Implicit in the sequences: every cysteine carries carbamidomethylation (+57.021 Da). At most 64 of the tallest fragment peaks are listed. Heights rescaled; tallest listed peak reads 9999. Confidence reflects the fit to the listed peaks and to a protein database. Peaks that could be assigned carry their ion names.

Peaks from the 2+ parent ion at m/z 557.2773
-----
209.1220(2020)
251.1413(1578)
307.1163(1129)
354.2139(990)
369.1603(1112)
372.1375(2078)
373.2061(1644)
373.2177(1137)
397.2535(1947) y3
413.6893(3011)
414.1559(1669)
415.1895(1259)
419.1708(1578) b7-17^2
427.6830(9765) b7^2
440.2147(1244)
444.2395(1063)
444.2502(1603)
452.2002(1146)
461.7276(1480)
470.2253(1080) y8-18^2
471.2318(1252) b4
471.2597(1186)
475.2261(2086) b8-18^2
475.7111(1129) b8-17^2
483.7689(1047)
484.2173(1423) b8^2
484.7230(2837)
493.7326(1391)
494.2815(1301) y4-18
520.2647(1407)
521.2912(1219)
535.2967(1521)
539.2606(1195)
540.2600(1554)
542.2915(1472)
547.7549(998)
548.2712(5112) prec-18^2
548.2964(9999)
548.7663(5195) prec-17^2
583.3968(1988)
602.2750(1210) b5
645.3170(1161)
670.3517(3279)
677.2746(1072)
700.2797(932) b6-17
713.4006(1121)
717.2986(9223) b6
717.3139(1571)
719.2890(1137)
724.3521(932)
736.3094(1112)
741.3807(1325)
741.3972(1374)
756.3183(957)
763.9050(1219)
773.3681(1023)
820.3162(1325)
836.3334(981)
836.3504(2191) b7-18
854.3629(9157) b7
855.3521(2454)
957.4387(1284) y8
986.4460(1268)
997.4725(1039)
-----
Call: RANEMDHLK
Certainty: firm, 98%
Mods: none
Elemental formula: C45H76N16O15S
Cleavages seen: 6 of 8
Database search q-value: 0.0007
Neutral mass: 1112.540 Da

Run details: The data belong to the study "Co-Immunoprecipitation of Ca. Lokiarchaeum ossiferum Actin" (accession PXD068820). The sample analysed here came from Candidatus Lokiarchaeum ossiferum. Proteins were proteolysed with trypsin. These spectra were measured on timsTOF HT.